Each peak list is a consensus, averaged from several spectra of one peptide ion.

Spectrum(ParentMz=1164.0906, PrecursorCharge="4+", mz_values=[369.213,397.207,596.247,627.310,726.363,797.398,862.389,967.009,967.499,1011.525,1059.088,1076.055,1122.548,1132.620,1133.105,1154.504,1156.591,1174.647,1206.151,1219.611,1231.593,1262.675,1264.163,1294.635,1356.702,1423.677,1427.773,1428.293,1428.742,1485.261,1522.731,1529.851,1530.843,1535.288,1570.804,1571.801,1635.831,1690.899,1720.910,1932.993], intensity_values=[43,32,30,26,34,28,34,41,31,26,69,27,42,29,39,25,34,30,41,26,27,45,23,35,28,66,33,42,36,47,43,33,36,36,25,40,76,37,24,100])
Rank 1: ANPGMAALAQGQFQQATNGSSVLFIESVDGSDFKDVFLAQIRPK
Probability correct: 90%
Also possible: none found
Formula: C206H322N56O65S
Theoretical neutral mass: 4652.3333 Da
Explained intensity: 30%
Protein: Lipopolysaccharide export system permease protein LptF (lptF, P0AF98)
Location: 137-180
Protein's organism: Escherichia coli
Residues whose order the peaks leave open: A1-L8, Q10-Q15, T17-N18, G19-V22, S27-D29, G30-K44
Interpreted peaks: [(596.25, "b7-NH3"), (726.36, "b8"), (797.40, "b9"), (1011.53, "y18++"), (1076.06, "y19++"), (1132.62, "y20++"), (1133.11, "y20++ iso1"), (1206.15, "y21++"), (1262.68, "y22++"), (1427.77, "y26++"), (1428.29, "y26++ iso1"), (1535.29, "y28++"), (1570.80, "y29++"), (1720.91, "y15")]

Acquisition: The material is from Escherichia coli. Fragmentation type: HCD.